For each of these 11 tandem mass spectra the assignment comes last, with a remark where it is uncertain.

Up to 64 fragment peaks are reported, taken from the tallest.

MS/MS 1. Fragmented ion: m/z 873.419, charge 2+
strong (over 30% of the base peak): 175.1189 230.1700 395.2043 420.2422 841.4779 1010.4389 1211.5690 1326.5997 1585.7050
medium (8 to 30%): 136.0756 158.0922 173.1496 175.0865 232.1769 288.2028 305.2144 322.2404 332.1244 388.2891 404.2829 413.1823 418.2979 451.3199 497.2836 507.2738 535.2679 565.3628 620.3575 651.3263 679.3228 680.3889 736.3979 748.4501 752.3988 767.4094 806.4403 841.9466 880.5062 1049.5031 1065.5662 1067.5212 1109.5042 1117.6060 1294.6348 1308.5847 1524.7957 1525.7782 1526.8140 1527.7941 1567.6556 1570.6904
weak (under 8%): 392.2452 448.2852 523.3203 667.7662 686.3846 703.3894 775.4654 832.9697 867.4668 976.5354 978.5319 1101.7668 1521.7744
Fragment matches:
- 1211.5690: y10
- 395.2043: y3
- 1326.5997: y11
- 175.1189: y1
- 1010.4389: b6
- 420.2422: b1
- 305.2144: tag ion
- 736.3979: y6
- 535.2679: b2
- 679.3228: b4
- 1049.5031: y8-H2O
- 1109.5042: b7
- 158.0922: y1-NH3
- 507.2738: a2
- 1067.5212: y8
- 136.0756: Imm-Y
- 651.3263: a4
- 332.1244: int(W[Oxidation]E)
- 1308.5847: y11-H2O
- 392.2452: a1
Proposed sequence: [TMTpro]-DDGSW[Oxidation]EVIEGYR, 75%; else something unlisted, 25%
Precursor neutral mass: 1744.823 Da

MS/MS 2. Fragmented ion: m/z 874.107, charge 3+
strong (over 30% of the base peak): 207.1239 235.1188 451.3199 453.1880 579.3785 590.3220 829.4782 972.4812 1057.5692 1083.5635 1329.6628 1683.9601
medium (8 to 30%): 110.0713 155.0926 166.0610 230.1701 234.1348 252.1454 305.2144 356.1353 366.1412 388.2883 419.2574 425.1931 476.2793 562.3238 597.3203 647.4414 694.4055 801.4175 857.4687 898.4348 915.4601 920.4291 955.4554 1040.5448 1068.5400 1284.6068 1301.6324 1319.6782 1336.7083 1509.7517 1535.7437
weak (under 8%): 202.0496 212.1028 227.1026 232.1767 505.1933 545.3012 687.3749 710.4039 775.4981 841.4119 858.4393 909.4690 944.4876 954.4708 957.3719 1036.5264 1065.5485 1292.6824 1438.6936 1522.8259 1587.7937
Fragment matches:
- 590.3220: b3
- 1083.5635: y6
- 972.4812: b8
- 235.1188: int(PH)
- 579.3785: y2
- 451.3199: y1
- 453.1880: int(PHW[Dioxidation])
- 207.1239: int(PH-CO)
- 857.4687: y4
- 694.4055: y3
- 955.4554: b8-NH3
- 305.2144: tag ion
- 419.2574: b1
- 801.4175: b5
- 915.4601: b7
- 1535.7437: y9
- 1284.6068: y7-NH3
- 110.0713: Imm-H
- 1068.5400: b9-NH3
- 476.2793: b2
- 1319.6782: b11
- 356.1353: int(HW[Dioxidation])
- 898.4348: b7-NH3
- 562.3238: a3
- 1301.6324: y7
- 1438.6936: y8
- 212.1028: int(NP)
- 227.1026: int(PE)
- 858.4393: b6
- 944.4876: a8
- 687.3749: b4
- 954.4708: b8-H2O
- 505.1933: int(PEYD)
- 841.4119: b6-NH3
- 1065.5485: y6-H2O
Proposed sequence: [TMTpro]-NGNPNGGGLPHW[Dioxidation]PEYDQK[TMTpro], 90%
Bond coverage: 16 of 17
Precursor neutral mass: 2619.299 Da

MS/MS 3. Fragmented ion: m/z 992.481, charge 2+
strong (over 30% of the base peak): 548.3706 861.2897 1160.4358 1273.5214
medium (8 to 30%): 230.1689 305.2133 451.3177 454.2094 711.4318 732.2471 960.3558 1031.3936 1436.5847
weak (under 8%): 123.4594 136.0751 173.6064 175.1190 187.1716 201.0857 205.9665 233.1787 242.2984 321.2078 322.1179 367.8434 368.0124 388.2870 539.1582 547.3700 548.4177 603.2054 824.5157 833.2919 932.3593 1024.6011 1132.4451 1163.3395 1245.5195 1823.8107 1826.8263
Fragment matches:
- 548.3706: y2
- 1160.4358: b7
- 861.2897: b4
- 1273.5214: b8
- 1031.3936: b6
- 960.3558: b5
- 711.4318: y3
- 1436.5847: b9
- 732.2471: b3
- 451.3177: y1
- 305.2133: tag ion
- 454.2094: b1
- 603.2054: b2
- 824.5157: y4
- 1024.6011: y6
- 932.3593: a5
- 1245.5195: a8
- 833.2919: a4
- 136.0751: Imm-Y
- 1132.4451: a7
- 201.0857: int(AE)
Proposed sequence: [+304.2071]-C[+45.9877]C[+45.9877]EEVAELYPK[+304.2071], 90%
Precursor neutral mass: 1982.947 Da

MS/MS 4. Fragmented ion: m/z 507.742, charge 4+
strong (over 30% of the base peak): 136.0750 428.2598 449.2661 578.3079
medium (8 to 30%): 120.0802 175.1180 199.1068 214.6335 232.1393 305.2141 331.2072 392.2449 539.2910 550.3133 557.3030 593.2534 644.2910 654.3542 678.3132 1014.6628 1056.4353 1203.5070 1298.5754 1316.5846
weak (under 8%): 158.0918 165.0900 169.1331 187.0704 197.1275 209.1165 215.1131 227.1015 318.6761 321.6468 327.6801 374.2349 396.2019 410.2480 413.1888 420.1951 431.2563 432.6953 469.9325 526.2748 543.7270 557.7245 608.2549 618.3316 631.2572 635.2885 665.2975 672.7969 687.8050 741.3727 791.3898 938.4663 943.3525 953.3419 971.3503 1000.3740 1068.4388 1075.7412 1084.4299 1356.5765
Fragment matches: -
Proposed sequence: not identified
Precursor neutral mass: 2026.939 Da

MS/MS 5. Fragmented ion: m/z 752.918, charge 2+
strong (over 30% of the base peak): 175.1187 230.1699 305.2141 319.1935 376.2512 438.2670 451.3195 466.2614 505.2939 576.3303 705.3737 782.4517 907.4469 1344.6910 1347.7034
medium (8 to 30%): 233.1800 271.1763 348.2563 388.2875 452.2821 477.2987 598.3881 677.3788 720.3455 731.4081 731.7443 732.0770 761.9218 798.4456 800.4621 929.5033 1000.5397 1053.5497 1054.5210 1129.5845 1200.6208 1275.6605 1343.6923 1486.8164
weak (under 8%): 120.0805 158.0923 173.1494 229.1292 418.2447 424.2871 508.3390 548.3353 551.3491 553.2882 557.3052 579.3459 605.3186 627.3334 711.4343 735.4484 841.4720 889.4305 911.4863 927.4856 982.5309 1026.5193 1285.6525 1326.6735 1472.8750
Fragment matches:
- 782.4517: y3-H2O
- 705.3737: b4
- 451.3195: y1
- 305.2141: tag ion
- 576.3303: b3
- 505.2939: b2
- 376.2512: b1
- 907.4469: b5
- 598.3881: y2
- 677.3788: a4
- 1054.5210: b6
- 1000.5397: y5
- 800.4621: y3
- 1129.5845: y6
- 348.2563: a1
- 929.5033: y4
- 477.2987: a2
- 1026.5193: a6
- 548.3353: a3
- 911.4863: y4-H2O
- 982.5309: y5-H2O
- 889.4305: b5-H2O
- 120.0805: Imm-F
Proposed sequence: [TMTpro]-AEAEW[Oxidation]FK[TMTpro], 90%
Bond coverage: 6 of 6
Precursor neutral mass: 1503.821 Da

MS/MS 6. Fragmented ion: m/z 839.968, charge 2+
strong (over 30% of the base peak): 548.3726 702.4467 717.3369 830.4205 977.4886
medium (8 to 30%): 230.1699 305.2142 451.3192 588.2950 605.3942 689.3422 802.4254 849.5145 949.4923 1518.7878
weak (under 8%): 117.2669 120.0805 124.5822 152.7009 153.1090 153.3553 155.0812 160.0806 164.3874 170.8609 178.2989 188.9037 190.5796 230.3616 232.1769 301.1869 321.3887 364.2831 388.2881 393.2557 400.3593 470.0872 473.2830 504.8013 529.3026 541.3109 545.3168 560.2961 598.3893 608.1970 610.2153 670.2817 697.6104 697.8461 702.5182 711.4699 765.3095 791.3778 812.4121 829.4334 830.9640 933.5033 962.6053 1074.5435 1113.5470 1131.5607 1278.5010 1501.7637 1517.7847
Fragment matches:
- 702.4467: y4
- 717.3369: b4
- 830.4205: b5
- 977.4886: b6
- 548.3726: y2
- 849.5145: y5
- 451.3192: y1
- 605.3942: y3
- 588.2950: b3
- 689.3422: a4
- 949.4923: a6
- 802.4254: a5
- 305.2142: tag ion
- 1131.5607: b8
- 830.9640: precursor-H2O²⁺
- 560.2961: a3
- 1074.5435: b7
- 962.6053: y6
- 1113.5470: b8-H2O
- 812.4121: b5-H2O
- 120.0805: Imm-F
- 155.0812: int(PG)
Proposed sequence: [TMTpro]-N[Ammonia-loss]GEEIFPGPK[TMTpro], 70%; else something unlisted, 30%
Precursor neutral mass: 1677.921 Da

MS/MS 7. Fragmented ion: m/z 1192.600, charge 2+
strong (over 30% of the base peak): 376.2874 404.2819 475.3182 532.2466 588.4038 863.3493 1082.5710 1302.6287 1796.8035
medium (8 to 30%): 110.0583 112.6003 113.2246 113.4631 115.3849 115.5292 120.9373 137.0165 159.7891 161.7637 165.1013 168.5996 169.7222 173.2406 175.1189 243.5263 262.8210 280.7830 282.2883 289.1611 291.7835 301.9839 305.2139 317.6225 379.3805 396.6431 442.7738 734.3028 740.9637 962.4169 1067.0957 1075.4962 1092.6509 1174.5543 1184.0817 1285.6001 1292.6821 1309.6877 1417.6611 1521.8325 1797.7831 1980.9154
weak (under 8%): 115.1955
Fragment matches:
- 404.2819: b1
- 1302.6287: y11
- 532.2466: y4
- 475.3182: b2
- 376.2874: a1
- 863.3493: y7
- 588.4038: b3
- 1082.5710: b7
- 1796.8035: y15
- 1174.5543: y10
- 1285.6001: y11-NH3
- 734.3028: y6
- 1075.4962: y9
- 1980.9154: y17
- 1309.6877: b9
- 1417.6611: y12
- 962.4169: y8
- 305.2139: tag ion
- 175.1189: y1
- 1184.0817: precursor-NH3²⁺
- 1521.8325: b11
- 289.1611: y2
- 1292.6821: b9-NH3
Proposed sequence: [TMTpro]-VALSEYDQVLVESDNENR, 99%
Bond coverage: 13 of 17
Precursor neutral mass: 2383.185 Da

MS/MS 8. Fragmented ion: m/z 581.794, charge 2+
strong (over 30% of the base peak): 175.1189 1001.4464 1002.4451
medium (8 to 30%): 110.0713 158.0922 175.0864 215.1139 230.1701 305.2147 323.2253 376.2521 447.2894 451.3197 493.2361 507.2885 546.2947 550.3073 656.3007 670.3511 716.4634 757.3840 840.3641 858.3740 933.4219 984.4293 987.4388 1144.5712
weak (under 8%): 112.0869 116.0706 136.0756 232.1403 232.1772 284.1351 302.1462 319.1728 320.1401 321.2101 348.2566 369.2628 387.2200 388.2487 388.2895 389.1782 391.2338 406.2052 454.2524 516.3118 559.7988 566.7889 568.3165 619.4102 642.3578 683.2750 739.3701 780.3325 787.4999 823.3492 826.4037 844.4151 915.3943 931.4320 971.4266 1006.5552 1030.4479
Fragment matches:
- 175.1189: y1
- 305.2147: tag ion
- 507.2885: b1
- 158.0922: y1-NH3
- 656.3007: y6
- 493.2361: y5
- 670.3511: b2
- 215.1139: y2-NH3
- 757.3840: b3
- 302.1462: y3-NH3
- 406.2052: y4
- 844.4151: b4
- 112.0869: Imm-R-NH3
- 232.1403: y2
- 319.1728: y3
- 389.1782: y4-NH3
- 739.3701: b3-H2O
- 136.0756: Imm-Y
- 826.4037: b4-H2O
- 320.1401: y6-NH3²⁺
- 642.3578: a2
Proposed sequence: [TMTpro]-W[Oxidation]YSSSGR, 90%
Bond coverage: 6 of 6
Precursor neutral mass: 1161.573 Da

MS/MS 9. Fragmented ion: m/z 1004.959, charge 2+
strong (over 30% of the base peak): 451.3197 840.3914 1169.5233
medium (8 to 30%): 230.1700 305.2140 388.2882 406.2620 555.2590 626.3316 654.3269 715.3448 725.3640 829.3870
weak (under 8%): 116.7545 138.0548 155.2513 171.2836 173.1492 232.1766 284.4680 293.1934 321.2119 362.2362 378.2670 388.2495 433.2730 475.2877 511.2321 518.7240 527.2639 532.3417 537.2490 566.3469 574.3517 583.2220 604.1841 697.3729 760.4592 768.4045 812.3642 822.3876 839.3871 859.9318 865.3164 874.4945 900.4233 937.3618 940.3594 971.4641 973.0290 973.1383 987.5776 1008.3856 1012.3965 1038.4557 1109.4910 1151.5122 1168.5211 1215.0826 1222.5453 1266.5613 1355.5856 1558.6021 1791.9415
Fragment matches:
- 1169.5233: y8
- 840.3914: b5
- 451.3197: y1
- 555.2590: b2
- 305.2140: tag ion
- 654.3269: b3
- 406.2620: b1
- 725.3640: b4
- 626.3316: a3
- 715.3448: y3
- 829.3870: y4
- 900.4233: y5
- 566.3469: y2
- 1151.5122: y8-H2O
- 1355.5856: y10
- 378.2670: a1
- 527.2639: a2
- 1558.6021: b12
- 1109.4910: b8
- 537.2490: b2-H2O
- 971.4641: y6
- 812.3642: y4-NH3
- 1038.4557: b7
- 697.3729: a4
- 822.3876: b5-H2O
Proposed sequence: [+304.2071]-TC[+45.9877]VADE[-18.0106]SAANC[+45.9877]DK[+304.2071], 20%; else [+304.2071]-TC[+45.9877]VADES[-18.0106]AANC[+45.9877]DK[+304.2071], 15%; else something unlisted, 65%
Positional isomers that this scan does not fully resolve.
Precursor neutral mass: 2007.903 Da

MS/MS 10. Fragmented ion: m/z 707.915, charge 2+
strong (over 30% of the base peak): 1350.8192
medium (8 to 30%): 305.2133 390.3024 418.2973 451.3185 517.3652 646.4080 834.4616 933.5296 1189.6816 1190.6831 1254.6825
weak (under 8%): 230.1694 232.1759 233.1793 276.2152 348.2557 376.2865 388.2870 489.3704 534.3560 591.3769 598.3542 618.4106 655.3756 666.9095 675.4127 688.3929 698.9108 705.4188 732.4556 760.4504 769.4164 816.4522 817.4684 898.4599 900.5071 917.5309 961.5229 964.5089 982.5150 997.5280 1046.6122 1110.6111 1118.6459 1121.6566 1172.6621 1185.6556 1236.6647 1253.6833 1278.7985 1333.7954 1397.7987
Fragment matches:
- 418.2973: b1
- 517.3652: b2
- 646.4080: b3
- 933.5296: y6-CH4SO
- 305.2133: tag ion
- 834.4616: y5-CH4SO
- 451.3185: y1
- 390.3024: a1
- 705.4188: y4-CH4SO
- 760.4504: b4
- 591.3769: y3-CH4SO
- 817.4684: b5
- 997.5280: y6
- 898.4599: y5
- 769.4164: y4
- 655.3756: y3
- 489.3704: a2
- 534.3560: y2-CH4SO
- 900.5071: b6-CH4SO
- 732.4556: a4
- 618.4106: a3
- 964.5089: b6
- 698.9108: precursor-H2O²⁺
- 598.3542: y2
Proposed sequence: [TMTpro]-LVENGM[Oxidation]K[TMTpro], 99%
Bond coverage: 6 of 6
Precursor neutral mass: 1413.815 Da

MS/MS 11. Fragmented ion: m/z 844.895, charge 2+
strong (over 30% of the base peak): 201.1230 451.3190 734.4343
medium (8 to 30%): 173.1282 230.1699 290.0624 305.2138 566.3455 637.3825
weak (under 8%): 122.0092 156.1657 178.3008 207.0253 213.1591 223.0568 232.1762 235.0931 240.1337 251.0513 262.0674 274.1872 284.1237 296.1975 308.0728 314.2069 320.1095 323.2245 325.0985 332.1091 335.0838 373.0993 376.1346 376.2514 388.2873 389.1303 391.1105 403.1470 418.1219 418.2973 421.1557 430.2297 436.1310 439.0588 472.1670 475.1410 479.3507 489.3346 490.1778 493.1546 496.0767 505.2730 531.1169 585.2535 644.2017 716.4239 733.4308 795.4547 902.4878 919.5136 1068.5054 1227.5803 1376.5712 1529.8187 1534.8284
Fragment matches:
- 734.4343: y4
- 451.3190: y1
- 201.1230: b2
- 173.1282: a2
- 566.3455: y2
- 637.3825: y3
- 305.2138: tag ion
- 290.0624: int(C[+45.9877]GT-H2O)
- 314.2069: b3
- 308.0728: int(C[+45.9877]GT)
- 919.5136: y6
- 335.0838: int(C[+45.9877]GQ)
- 1068.5054: y7
- 207.0253: int(C[+45.9877]G)
- 320.1095: int(LC[+45.9877]G)
- 296.1975: b3-H2O
- 251.0513: int(TC[+45.9877])
- 716.4239: y4-H2O
- 213.1591: int(VL)
- 421.1557: int(LC[+45.9877]GT)
- 436.1310: int(TC[+45.9877]GQ)
- 223.0568: int(TC[+45.9877]-CO)
- 284.1237: int(PAD)
- 902.4878: y6-NH3
Proposed sequence: TVLC[+45.9877]GTC[+45.9877]GQPADK[+304.2071], 90%
Precursor neutral mass: 1687.775 Da

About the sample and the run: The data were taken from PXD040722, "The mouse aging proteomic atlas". The sample was prepared from Mus musculus. Digestion enzyme: trypsin. Recorded on Orbitrap Fusion Lumos.